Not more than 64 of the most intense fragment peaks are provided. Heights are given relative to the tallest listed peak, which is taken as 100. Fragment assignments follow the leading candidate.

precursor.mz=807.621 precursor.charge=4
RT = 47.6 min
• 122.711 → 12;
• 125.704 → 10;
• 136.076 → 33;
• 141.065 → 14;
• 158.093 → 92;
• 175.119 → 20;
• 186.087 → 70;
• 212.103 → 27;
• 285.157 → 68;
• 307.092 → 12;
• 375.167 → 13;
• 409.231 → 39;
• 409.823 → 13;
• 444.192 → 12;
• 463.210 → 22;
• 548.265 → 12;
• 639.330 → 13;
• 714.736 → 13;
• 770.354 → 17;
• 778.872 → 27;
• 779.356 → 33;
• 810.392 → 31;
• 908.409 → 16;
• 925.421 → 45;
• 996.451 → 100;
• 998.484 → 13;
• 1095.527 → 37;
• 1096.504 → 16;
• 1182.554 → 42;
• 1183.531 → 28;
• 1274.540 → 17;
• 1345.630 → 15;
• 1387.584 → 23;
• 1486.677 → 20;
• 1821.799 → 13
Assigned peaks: 175.119 [y1 +R], 409.231 [y3 +PH], 639.330 [y5 +TE], 810.392 [y7 +GN], 925.421 [y8 +N(+0.98)], 463.210 [y8(2+)], 996.451 [y9 +A], 1095.527 [y10 +V], 548.265 [y10(2+)], 1182.554 [y11 +S], 1345.630 [y12 +Y], 186.087 [b2 +NA], 285.157 [b3 +V], 778.872 [b14(2+)], 770.354 [b14-NH3(2+)], 158.093 [a2], 212.103 [internal PN], 375.167 [internal PNY], 136.076 [immonium Y]
Peptide matches:
#1 NAVLELTHNYGTENDPNYSVAN(+0.98)GNTEPHR (85%)
PTMs: deamidation on N22
Bond coverage: 12 of 28
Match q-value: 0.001
Protein match: Lactoylglutathione lyase (AO090003000140, Q2UM50)
Position in protein: 68-96
Taxon: Aspergillus oryzae
Stretches of unproven order: N1-A2, L4-N14, D15-N17, G23-N24, T25-E26, P27-H28

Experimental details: The study covers Lathyrus oleraceus and Aspergillus oryzae RIB40. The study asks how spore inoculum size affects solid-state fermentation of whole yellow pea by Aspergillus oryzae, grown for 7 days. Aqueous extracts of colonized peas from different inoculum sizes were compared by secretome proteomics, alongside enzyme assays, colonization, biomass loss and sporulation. Aqueous extracts of colonized peas; SDC lysis, TCEP/CAA reduction-alkylation, Lys-C/trypsin digestion, C18 cleanup; nanoLC C18 85 min gradient, Orbitrap Exploris 480 DDA HCD, technical triplicates. Experimental condition: material: aqueous extract of colonized pea; time: 7 days; medium: whole yellow pea (solid-state fermentation). Peptides were generated by digestion with trypsin. What were the spectra measured on? Orbitrap Exploris 480.